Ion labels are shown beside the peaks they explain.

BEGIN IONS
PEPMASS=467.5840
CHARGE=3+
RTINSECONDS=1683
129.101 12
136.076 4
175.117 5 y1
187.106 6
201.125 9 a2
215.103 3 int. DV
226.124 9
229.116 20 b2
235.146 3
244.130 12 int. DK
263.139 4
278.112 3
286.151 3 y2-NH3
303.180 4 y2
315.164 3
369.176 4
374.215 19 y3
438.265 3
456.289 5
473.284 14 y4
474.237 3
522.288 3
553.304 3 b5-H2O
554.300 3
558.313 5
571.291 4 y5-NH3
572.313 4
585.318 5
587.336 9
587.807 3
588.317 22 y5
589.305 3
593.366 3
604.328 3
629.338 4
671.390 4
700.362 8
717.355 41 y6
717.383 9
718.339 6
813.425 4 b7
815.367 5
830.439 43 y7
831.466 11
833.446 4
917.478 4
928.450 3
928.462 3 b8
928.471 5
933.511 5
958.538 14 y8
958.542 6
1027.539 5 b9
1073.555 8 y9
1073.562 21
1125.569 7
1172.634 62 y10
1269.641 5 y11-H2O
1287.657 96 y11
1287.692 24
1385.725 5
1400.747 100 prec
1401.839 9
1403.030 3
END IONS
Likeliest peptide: IDVDKLEDVAQR [very high]
Modified residues: none | Calculated mass: 1399.7307 Da | Mass error: -0.4 ppm | Matched intensity: 67% | Backbone bonds with an ion: 11 of 11 | Protein match: Thioredoxin-like protein 1, variant 2 (TXNL1_1, A0A6A5DJH8) | Location: 64-75 | Species: Schistosoma haematobium

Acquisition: Source species: Schistosoma haematobium. Recorded for this sample: strain: Egyptian strain. Proteolysis: trypsin. The peptides were measured on TripleTOF 5600.